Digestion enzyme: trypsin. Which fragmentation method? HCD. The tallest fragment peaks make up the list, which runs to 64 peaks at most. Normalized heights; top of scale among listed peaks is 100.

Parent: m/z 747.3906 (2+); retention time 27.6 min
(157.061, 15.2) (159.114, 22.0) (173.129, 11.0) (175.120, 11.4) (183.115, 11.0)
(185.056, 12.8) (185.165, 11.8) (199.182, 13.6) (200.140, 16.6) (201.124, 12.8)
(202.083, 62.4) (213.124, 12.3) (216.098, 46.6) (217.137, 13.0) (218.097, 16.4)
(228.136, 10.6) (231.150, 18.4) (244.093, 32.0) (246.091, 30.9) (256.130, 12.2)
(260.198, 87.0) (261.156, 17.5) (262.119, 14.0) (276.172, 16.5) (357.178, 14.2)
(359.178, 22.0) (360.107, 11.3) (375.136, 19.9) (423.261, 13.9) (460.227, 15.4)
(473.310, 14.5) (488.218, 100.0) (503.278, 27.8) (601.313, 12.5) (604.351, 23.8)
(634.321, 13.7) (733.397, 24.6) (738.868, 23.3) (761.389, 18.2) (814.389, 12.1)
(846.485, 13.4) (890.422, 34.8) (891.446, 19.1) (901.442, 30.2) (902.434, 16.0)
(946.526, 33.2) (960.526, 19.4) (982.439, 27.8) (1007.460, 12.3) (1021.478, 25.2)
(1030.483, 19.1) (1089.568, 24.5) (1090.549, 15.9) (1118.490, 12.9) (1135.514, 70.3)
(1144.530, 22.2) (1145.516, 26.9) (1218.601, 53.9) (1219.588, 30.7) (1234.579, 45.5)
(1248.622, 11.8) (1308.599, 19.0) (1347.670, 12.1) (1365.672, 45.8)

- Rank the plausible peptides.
  KFEENLEMNVIK
Posterior probability: 0.99

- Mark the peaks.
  {"y2+": 260.198, "b2+": 276.172, "int ENL": 357.178, "int EMN": 375.136, "y4+": 473.310, "int NLEM": 488.218, "y5+": 604.351, "y6+": 733.397, "parent-NH3++": 738.868, "b6+": 761.389, "y7+": 846.485, "b7+": 890.422, "y8+": 960.526, "b8+": 1021.478, "y9+": 1089.568, "b9-NH3+": 1118.490, "b9+": 1135.514, "y10+": 1218.601, "b10+": 1234.579, "b11+": 1347.670, "y11+": 1365.672}

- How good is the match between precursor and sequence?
  Error in ppm: +4.7 (calculated m/z 747.3871).

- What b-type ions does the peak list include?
  b2, b6, b7, b8, b9, b10 and b11.

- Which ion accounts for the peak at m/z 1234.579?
  The peak at m/z 1234.579 is assigned to b10+, which represents the first 10 residues (KFEENLEMNV), charge 1+.

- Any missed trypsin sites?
  After K1; 1 in total.